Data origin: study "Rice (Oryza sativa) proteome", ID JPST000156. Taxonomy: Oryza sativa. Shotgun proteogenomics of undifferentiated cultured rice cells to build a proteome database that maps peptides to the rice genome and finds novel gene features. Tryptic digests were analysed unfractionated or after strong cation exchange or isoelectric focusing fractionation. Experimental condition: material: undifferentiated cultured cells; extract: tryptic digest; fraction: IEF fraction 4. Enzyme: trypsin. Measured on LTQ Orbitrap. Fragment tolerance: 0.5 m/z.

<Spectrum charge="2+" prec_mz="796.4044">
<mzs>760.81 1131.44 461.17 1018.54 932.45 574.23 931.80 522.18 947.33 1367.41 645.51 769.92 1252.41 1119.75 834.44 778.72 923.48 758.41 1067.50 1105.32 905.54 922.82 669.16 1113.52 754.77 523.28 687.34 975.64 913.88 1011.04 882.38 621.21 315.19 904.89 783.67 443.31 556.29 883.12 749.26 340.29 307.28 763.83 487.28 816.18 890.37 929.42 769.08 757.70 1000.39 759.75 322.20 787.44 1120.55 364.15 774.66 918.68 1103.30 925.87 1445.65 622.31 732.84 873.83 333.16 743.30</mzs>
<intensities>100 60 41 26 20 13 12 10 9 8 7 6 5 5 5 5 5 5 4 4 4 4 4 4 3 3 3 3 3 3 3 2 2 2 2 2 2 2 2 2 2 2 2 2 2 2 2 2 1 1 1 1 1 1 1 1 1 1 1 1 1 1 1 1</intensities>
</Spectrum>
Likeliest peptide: SHDFSLFLAIPGC[+57.0215]K [99%]
Chemical formula: C73H110N18O20S; Intensity explained: 42%; Bonds covered: 4 of 13
Labelled peaks: y4 461.17 | y6 645.51 | y7 758.41 | y8 905.54 | b6 687.34 | b7 834.44 | b8 947.33 | b10 1131.44 | y4-H2O 443.31 | b6-H2O 669.16 | b10-H2O 1113.52 | b5 or y5 574.23 | y9 or b9 1018.54